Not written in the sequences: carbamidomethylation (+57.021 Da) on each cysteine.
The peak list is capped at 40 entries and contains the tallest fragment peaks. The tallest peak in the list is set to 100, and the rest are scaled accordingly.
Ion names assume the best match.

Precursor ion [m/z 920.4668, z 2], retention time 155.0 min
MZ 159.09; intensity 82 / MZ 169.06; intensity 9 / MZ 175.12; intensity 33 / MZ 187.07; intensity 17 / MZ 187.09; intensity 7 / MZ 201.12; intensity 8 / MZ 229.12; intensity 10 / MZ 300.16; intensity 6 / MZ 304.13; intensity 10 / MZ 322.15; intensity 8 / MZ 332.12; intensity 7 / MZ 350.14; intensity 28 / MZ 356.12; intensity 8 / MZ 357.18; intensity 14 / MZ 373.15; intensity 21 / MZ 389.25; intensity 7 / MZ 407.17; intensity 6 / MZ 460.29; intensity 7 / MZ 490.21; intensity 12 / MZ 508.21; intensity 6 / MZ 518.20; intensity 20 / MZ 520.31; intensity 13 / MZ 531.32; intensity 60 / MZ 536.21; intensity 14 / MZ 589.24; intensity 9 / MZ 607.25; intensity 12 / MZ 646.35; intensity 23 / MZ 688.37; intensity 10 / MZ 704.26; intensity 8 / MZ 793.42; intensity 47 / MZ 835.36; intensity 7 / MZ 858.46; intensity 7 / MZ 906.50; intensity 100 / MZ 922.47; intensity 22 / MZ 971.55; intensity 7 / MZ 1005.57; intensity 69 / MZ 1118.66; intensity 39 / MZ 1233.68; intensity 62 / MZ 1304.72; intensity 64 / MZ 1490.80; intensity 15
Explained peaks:
| m/z | ion |
|---|---|
| 159.09 | imm(W) |
| 169.06 | b2-H2O |
| 175.12 | y1 |
| 187.07 | b2 |
| 201.12 | int DL-CO |
| 229.12 | int DL |
| 300.16 | int ADL |
| 332.12 | b3-H2O |
| 350.14 | b3 |
| 373.15 | int WAD |
| 389.25 | y3 |
| 407.17 | int GYW |
| 460.29 | y4 |
| 518.20 | b4-H2O |
| 531.32 | y5 |
| 536.21 | b4 |
| 589.24 | b5-H2O |
| 607.25 | b5 |
| 646.35 | y6 |
| 793.42 | y7 |
| 835.36 | b7 |
| 906.50 | y8 |
| 1005.57 | y9 |
| 1118.66 | y10 |
| 1233.68 | y11 |
| 1304.72 | y12 |
| 1490.80 | y13 |
Peptide matches: {"EGYWADLVLFDAATIR": 0.99}
Elemental formula: C86H126N20O25; Theoretical neutral mass: 1838.9203 Da; Precursor error: -0.7 ppm; Bonds covered: 13 of 15; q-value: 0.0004; Source protein: D-aminoacylase (N-acyl-D-amino-acid deacylase) (Rmet_4772, Q1LDZ2); Position in protein: 424-439; Organism: Cupriavidus metallidurans; Measured neutral mass: 1838.919 Da

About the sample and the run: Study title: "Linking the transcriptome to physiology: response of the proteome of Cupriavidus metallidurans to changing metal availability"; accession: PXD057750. Sample source (organism): Cupriavidus metallidurans CH34. The protein sample was treated with trypsin for digestion. Instrument used: Orbitrap Exploris 480. Fragmentation used: HCD.